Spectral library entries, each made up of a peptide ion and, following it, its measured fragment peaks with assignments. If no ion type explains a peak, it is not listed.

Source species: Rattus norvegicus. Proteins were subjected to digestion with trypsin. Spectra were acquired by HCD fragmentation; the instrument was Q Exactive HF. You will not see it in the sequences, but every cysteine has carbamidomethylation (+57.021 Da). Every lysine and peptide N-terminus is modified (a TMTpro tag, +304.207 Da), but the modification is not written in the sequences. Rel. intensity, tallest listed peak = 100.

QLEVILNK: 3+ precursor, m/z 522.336
201.1237 5 EV-CO internal
229.1183 3 EV internal
243.1343 3 LE internal
305.2145 31 whole tag
405.2780 5 a1
433.2733 45 b1
451.3202 54 y1
518.3618 5 a2
546.3576 34 b2
548.3372 9 y2-NH3
565.3635 36 y2
675.4003 100 b3
678.4476 15 y3
746.4752 8 a4
774.4689 42 b4
887.5515 5 b5
P(correct): 0.99

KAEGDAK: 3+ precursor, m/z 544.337
305.2144 100 whole tag
369.2622 17 b1++
451.3202 100 y1
522.3575 83 y2
555.3262 40 b5++
637.3840 26 y3
694.4057 39 y4
823.4498 23 y5
894.4852 37 y6
P(correct): 0.99

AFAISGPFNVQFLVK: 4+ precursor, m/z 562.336
120.0810 57 imm F
155.0815 4 GP internal
186.1236 5 NV-CO internal
214.1187 3 NV internal
217.1335 15 PF-CO internal
224.1031 3 SGP-H2O internal
228.1340 5 VQ internal
242.1135 4 SGP internal
245.1283 9 PF internal
302.1496 3 GPF internal
305.2141 11 whole tag
342.1768 3 NVQ internal
348.2560 5 a1
359.1711 21 PFN internal
361.1869 5 FNV internal
376.2513 37 b1
416.1924 4 GPFN internal
451.3196 69 y1
458.2399 6 PFNV internal
495.3267 6 a2
523.3199 57 b2
550.3881 48 y2
566.3629 11 a3
586.2979 3 PFNVQ internal
594.3568 100 b3
663.4722 12 y3
679.4454 3 a4
707.4408 17 b4
794.4730 8 b5
810.5408 9 y4
833.4847 6 b6-H2O
851.4956 13 b6
P(correct): 0.99